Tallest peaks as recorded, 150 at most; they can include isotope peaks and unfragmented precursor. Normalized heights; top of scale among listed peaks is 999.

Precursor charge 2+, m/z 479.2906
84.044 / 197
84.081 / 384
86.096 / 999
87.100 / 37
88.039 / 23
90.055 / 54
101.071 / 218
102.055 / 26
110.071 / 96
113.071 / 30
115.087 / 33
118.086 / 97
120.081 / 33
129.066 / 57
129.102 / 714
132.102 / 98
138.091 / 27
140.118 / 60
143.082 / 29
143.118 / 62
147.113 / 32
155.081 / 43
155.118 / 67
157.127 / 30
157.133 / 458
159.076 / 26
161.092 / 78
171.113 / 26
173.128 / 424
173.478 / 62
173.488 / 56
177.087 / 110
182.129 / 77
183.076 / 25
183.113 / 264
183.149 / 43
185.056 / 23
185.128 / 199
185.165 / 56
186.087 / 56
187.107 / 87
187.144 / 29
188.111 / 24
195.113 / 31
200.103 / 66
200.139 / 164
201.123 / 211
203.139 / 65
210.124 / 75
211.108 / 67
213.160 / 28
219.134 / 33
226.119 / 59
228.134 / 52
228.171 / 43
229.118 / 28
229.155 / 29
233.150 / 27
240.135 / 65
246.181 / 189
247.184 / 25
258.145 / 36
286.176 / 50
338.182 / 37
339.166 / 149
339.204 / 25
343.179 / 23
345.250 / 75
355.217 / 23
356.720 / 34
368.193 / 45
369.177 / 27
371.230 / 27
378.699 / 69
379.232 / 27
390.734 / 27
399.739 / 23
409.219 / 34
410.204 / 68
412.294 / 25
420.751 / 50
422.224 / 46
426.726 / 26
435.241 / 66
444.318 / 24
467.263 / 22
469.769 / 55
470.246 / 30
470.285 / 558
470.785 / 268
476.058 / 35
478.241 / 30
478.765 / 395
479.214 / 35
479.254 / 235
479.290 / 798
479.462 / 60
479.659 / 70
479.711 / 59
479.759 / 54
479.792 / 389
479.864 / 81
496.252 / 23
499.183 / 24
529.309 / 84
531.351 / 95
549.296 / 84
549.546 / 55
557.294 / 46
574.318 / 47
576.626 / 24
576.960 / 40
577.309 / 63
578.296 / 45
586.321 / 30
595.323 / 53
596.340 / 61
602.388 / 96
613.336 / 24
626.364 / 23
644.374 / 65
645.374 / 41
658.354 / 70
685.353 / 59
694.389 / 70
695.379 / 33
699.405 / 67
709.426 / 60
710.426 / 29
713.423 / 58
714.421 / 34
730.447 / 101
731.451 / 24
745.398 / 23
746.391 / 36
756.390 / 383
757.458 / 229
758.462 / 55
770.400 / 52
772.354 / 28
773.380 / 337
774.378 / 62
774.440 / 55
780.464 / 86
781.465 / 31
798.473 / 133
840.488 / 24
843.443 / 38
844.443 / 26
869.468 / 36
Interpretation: QVQASVVKV
ID confidence: firm, 99%
Also possible: -
Molecular formula: C42H76N12O13 | Precursor error: +1.2 ppm | Matched intensity: 31% | Bonds covered: 7 of 8 | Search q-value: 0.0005 | Protein match: Treacle protein (TCOF1, Q13428) | Protein positions: 1310-1318 | Neutral mass: 956.567 Da | Order taken from the database: Q1-V2
Labelled peaks:
118.09: y1
246.18: y2
345.25: y3
444.32: y4
531.35: y5
602.39: y6
730.45: y7
228.13: b2
613.34: b6
840.49: b8
420.75: b8^2+
228.17: y2-H2O
229.16: y2-NH3
713.42: y7-NH3
356.72: y7-H2O^2+
210.12: b2-H2O
211.11: b2-NH3
338.18: b3-H2O
339.17: b3-NH3
409.22: b4-H2O
410.20: b4-NH3
496.25: b5-H2O
595.32: b6-H2O
694.39: b7-H2O
695.38: b7-NH3
101.07: a1
200.14: a2
470.29: parent-H2O^2+
479.29: parent^2+
240.14: int(ASV-H2O)
258.15: int(ASV)
286.18: int(SVV)
84.04: immonium Q-NH3
84.08: immonium K-NH3
247.18: y2 13C
470.79: parent-H2O^2+ 13C
714.42: y7-NH3 13C
731.45: y7 13C
Likely also present: KLDEAQALA [z=2] - y1 90.06, y2 203.14, b5 557.29, b6 685.35, b7 756.39, b8 869.47

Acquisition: Source organism: Homo sapiens. The sample: run type: fraction series; strain: SK-N-MC expressing HLA-A*02:01; material: cells; health: Ewing sarcoma; treatment: interferon gamma; dose: 100 IU/mL; time: 24 h; extract: HLA class I peptides (bb7.2 immunoprecipitation); fraction: 3. No digest: the peptides were measured without adding a protease. The instrument was Orbitrap Fusion, and the fragmentation method was HCD.